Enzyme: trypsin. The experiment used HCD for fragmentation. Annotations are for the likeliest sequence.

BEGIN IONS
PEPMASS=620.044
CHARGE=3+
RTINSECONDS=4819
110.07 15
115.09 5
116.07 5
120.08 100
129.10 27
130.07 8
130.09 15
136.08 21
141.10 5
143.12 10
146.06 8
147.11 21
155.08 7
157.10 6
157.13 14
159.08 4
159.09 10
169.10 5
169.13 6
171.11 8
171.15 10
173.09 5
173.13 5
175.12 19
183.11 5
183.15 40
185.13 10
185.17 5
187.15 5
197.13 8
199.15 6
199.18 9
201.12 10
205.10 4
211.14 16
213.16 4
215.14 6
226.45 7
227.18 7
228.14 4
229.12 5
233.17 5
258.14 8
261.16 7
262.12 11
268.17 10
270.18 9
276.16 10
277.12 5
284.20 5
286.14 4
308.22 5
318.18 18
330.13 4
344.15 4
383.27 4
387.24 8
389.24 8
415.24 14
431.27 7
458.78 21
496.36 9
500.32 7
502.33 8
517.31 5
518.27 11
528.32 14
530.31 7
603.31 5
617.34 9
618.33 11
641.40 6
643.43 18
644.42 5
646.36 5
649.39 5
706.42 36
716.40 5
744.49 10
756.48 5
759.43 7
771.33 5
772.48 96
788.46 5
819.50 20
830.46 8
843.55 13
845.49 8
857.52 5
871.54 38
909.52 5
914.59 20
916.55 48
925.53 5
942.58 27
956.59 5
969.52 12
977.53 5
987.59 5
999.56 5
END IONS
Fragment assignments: 120.08 [immonium F]; 129.10 [y1-H2O]; 130.07 [y2-NH3^2]; 130.09 [y1-NH3]; 141.10 [AP-CO internal]; 143.12 [VA-CO internal]; 147.11 [y1]; 169.10 [AP internal]; 171.11 [VA internal]; 183.15 [PL-CO internal]; 199.18 [LL-CO internal]; 201.12 [EV-CO internal]; 205.10 [GF internal]; 211.14 [PL internal]; 227.18 [LL internal]; 229.12 [EV internal]; 233.17 [LF-CO internal]; 258.14 [y2-H2O]; 261.16 [LF internal]; 268.17 [VAP internal]; 276.16 [y2]; 277.12 [FE internal]; 318.18 [LGF internal]; 389.24 [y3]; 415.24 [PLGF internal]; 431.27 [LGFL internal]; 458.78 [y8^2]; 496.36 [b4]; 502.33 [y4]; 641.40 [PLGFLI internal]; 643.43 [b5]; 649.39 [y5]; 706.42 [y6]; 744.49 [a6]; 772.48 [b6]; 819.50 [y7]; 843.55 [a7]; 871.54 [b7]; 914.59 [a8]; 916.55 [y8]; 942.58 [b8]; 987.59 [y9]
Peptide: LRLLFEVAPLGFLIEK, very high
Formula: C91H148N20O21
Observed mass: 1857.110 Da
Residues the ladder does not order: L1-L4